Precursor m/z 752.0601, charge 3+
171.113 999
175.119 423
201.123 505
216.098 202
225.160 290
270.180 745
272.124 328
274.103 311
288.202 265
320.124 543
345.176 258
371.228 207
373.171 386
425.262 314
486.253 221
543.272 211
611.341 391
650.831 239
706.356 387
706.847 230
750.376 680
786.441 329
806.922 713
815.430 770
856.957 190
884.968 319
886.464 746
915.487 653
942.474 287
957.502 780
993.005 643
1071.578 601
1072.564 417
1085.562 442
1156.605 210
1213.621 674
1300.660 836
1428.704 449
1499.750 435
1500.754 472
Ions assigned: 175.119 y1 +R, 288.202 y2 +L, 425.262 y3 +H, 611.341 y4 +W, 815.430 y6 +GF, 886.464 y7 +A, 957.502 y8 +A, 1085.562 y9 +Q, 1156.605 y10 +A, 1213.621 y11 +G, 1300.660 y12 +S, 650.831 y12^2, 1428.704 y13 +Q, 1499.750 y14 +A, 750.376 y14^2, 806.922 y15^2 +I, 884.968 y17^2 +GV, 942.474 y18^2 +D, 993.005 y19^2 +T, 171.113 b2 +GL, 270.180 b3 +V, 371.228 b4 +T, 486.253 b5 +D, 543.272 b6 +G, 706.356 y13-NH3^2, 201.123 internal VT, 216.098 internal QS, 272.124 internal DGV, 274.103 internal TDG, 373.171 internal VTDG, 1500.754 y14 13C
Top candidate: GLVTDGVIAQSGAQAAGFWHLR - near certain
Modifications: none | Monoisotopic mass: 2253.1654 Da | Precursor error: -3.1 ppm | Share of listed intensity explained: 81% | Bond coverage: 19 of 21 | From protein: FAD linked oxidase domain protein (Pden_4312, A1BA32) | Taxon: Paracoccus denitrificans | Neutral mass: 2253.158 Da

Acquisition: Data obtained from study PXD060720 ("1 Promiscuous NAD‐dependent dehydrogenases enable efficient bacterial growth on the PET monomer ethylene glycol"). Sample: Paracoccus denitrificans SD1. The peptides result from digestion with trypsin. Peptides were fragmented with HCD and the spectra were recorded on Orbitrap Exploris 480.